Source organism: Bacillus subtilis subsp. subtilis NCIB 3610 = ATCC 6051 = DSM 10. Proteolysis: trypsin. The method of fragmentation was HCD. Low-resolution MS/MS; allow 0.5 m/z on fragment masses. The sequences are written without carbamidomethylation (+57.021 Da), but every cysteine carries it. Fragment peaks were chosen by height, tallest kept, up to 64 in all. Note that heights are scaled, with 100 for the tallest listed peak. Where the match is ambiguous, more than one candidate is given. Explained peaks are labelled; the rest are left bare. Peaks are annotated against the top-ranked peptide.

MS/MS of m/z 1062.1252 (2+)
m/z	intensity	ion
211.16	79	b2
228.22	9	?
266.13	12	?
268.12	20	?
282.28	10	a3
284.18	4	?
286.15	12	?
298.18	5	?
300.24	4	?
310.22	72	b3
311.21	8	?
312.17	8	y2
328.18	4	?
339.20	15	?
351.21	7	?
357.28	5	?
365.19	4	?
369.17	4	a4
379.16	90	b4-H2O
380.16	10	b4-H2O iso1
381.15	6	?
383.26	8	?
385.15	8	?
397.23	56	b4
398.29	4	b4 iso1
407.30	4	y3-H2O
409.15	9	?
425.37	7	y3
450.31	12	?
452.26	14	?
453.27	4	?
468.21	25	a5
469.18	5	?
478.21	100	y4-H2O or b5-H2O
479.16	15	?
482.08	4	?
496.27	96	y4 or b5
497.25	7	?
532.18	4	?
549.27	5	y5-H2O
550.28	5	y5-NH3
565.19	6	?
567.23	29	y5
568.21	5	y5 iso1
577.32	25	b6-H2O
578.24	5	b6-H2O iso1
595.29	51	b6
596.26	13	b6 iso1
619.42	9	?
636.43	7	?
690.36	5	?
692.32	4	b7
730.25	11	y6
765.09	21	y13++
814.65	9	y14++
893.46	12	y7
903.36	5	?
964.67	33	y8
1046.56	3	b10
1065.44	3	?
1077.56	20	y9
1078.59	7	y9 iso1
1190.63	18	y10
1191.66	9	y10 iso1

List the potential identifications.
{"PLVSVVPLQLIAYYAALHR": "99%"}

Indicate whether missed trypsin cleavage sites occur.
None.

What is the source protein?
Glutamine--fructose-6-phosphate aminotransferase [isomerizing] (glmS, P0CI73), residues 565 to 583.

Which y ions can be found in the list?
y2, y3, y5, y6, y7, y8, y9, y10, y13 and y14.

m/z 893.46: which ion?
That's y7 at m/z 893.46, in other words the last 7 residues (YYAALHR), charge 1+.